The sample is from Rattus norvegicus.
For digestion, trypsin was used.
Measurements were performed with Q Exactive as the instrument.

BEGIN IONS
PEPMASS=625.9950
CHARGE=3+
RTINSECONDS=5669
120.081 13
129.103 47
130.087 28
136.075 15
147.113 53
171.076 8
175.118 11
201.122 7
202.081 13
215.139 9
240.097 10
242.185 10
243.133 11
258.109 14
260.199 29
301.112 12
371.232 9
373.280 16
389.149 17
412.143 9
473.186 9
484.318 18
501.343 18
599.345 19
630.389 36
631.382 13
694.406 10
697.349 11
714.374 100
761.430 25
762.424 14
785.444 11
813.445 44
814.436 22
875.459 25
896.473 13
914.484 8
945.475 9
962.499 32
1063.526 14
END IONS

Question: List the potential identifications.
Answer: {"KLELDDVTSNMEQIIK": "99%"}

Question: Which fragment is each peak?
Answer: b6 (714.374), y1 (147.113), y1-H2O (129.103), b7 (813.445), y5 (630.389), y8 (962.499), y2 (260.199), y1-NH3 (130.087), y6 (761.430), y7 (875.459), b5 (599.345), b4 (484.318), y4 (501.343), internal-MEQ (389.149), y3 (373.280), internal-EQ (258.109), b8-H2O (896.473), a7 (785.444), b6-NH3 (697.349), b2 (242.185), y8-NH3 (945.475), b3 (371.232), b8 (914.484)

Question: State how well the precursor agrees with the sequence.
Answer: Referenced to the computed m/z of 625.9959, the error is -1.5 ppm.

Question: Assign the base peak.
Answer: At m/z 714.374: b6, corresponding to the first 6 residues (KLELDD), charge 1+.

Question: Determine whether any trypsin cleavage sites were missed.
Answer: 1, on the C-terminal side of K1.